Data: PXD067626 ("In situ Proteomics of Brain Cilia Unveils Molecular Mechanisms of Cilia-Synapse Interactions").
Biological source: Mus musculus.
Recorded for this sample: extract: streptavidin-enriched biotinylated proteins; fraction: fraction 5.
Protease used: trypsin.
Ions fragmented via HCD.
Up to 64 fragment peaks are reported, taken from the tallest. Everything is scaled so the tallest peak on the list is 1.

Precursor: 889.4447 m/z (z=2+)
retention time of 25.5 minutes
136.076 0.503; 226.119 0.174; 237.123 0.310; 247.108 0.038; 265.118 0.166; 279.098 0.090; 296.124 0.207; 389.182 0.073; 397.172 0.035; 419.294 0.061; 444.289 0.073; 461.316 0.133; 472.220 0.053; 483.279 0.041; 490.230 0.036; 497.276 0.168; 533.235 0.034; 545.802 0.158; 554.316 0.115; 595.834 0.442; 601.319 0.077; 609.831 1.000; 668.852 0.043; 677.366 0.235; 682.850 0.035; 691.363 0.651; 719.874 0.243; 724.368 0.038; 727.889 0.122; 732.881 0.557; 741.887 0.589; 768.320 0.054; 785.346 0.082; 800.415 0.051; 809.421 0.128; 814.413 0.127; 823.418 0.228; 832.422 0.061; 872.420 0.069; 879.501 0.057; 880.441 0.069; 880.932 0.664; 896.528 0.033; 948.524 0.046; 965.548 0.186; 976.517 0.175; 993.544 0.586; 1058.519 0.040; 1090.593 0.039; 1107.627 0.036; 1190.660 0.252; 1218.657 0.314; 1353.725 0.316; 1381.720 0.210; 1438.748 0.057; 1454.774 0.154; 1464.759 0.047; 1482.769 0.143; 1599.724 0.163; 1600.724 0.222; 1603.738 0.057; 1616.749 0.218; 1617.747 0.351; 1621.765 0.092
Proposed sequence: [TMTpro]-RPYTGNPQYTYN
ID confidence: near certain, 99%
Modifications: a TMTpro tag on the N-terminus; Chemical formula: C74[13C]7H117N19[15N]2O24; Explained intensity: 74%; Cleavages seen: 8 of 11; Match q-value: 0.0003; From protein: Ubiquitin carboxyl-terminal hydrolase 9X (Usp9x, P70398); Protein's organism: Mus musculus; Observed mass: 1776.875 Da; Specificity: one end was not made by the enzyme; Residues the ladder does not order: P2-G5
Explained peaks: 136.076 = imm(Y), 226.119 = internal-PQ, 237.123 = internal-YT-CO, 247.108 = internal-YT-H2O, 265.118 = internal-YT, 279.098 = y2-NH3, 296.124 = y2, 389.182 = internal-PQY, 397.172 = y3, 461.316 = b1, 490.230 = internal-PQYT, 497.276 = b6 2+, 533.235 = internal-PYTGN, 545.802 = b7 2+, 601.319 = b8-NH3 2+, 609.831 = b8 2+, 682.850 = b9-NH3 2+, 691.363 = b9 2+, 732.881 = b10-H2O 2+, 741.887 = b10 2+, 768.320 = y6-NH3, 785.346 = y6, 814.413 = b11-H2O 2+, 823.418 = b11 2+, 879.501 = b5, 880.441 = prec-H2O 2+, 880.932 = prec-NH3 2+, 965.548 = a6, 976.517 = b6-NH3, 993.544 = b6, 1090.593 = b7, 1190.660 = a8, 1218.657 = b8, 1353.725 = a9, 1381.720 = b9, 1454.774 = a10, 1464.759 = b10-H2O, 1482.769 = b10